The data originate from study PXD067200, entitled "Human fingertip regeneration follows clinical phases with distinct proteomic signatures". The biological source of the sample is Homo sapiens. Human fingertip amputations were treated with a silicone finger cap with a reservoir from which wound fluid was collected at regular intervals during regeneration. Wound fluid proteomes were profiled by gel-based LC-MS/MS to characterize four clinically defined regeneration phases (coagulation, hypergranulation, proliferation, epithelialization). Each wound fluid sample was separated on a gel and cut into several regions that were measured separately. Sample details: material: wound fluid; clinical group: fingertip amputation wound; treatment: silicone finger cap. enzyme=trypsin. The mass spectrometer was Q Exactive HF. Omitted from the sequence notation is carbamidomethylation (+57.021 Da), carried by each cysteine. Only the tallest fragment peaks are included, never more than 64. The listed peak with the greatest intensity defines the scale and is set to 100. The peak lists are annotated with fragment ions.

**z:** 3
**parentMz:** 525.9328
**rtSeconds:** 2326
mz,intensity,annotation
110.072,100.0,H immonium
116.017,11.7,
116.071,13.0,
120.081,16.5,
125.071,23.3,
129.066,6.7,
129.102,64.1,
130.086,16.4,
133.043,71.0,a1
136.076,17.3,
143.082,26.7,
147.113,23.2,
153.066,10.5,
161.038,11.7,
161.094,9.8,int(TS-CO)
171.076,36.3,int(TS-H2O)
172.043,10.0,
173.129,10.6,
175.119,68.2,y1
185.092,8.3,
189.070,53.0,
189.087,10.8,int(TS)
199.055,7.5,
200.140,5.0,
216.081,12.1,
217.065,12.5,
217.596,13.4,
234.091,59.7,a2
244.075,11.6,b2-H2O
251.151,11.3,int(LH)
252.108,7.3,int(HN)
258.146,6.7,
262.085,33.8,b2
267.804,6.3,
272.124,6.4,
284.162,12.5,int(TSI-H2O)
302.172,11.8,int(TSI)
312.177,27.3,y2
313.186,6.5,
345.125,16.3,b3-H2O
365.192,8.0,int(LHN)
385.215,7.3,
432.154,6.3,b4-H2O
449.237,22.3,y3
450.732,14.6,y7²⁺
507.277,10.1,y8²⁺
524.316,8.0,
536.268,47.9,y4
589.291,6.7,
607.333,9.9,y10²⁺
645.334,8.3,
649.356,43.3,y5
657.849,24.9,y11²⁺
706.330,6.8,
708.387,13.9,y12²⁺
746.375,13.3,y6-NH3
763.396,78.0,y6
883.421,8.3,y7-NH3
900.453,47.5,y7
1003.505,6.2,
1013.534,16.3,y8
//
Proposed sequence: CTTSILHNLSHHR (99%)
Mods: only the fixed ones
Chemical formula: C65H106N24O20S
Intensity explained: 66%
Backbone bonds with an ion: 11 of 12
From protein: Junction plakoglobin (JUP, P14923)
Protein's organism: Homo sapiens
Precursor neutral mass: 1574.777 Da